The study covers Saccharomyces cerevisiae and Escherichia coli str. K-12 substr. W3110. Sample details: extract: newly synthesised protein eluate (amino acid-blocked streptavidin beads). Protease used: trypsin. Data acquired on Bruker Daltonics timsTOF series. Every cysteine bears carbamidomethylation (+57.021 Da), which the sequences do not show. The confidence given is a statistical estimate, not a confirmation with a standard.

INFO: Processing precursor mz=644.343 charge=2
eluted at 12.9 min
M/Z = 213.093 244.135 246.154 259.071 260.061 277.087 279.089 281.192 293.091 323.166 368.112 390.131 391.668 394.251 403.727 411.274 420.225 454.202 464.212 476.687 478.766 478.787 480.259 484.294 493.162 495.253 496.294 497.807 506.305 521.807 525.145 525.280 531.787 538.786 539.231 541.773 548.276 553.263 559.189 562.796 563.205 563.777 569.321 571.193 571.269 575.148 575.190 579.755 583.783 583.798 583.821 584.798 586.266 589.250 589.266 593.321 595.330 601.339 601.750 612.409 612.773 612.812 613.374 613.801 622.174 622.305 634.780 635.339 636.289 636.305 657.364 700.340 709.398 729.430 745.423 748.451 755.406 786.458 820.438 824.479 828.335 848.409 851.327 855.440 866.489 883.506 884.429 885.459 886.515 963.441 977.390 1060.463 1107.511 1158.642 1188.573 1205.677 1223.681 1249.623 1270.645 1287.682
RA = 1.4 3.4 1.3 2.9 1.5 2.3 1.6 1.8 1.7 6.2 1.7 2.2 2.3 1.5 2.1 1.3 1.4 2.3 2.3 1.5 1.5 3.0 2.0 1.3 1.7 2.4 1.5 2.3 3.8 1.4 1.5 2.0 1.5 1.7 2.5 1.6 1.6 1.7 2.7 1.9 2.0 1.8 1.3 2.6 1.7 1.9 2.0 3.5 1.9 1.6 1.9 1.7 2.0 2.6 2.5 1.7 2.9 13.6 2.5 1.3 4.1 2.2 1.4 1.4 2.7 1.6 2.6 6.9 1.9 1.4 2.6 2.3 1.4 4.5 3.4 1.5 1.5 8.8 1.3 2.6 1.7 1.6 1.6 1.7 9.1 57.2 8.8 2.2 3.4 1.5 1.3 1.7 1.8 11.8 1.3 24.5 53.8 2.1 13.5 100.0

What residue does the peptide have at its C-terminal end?
That is arginine (R).

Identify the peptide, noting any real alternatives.
EM[Oxidation]KPGKGGQLAR (near certain)

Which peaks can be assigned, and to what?
1287.682 [precursor], 883.506 [y9], 601.339 [y6], 1158.642 [y11], 866.489 [y9-NH3], 786.458 [y8], 635.339 [precursor-H2O^2], 729.430 [y7], 506.305 [y10^2], 259.071 [b2-H2O], 495.253 [b5-CH4SO], 277.087 [b2], 548.276 [b11-H2O^2], 246.154 [y2]

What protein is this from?
Large ribosomal subunit protein uL2 (rplB, P60424, Escherichia coli), residues 145 to 156.

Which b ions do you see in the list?
b2.

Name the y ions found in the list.
y2, y6, y7, y8, y9, y10 and y11.

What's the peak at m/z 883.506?
m/z: 883.506 | Ion: y9 | Description: the last 9 residues (PGKGGQLAR), charge 1+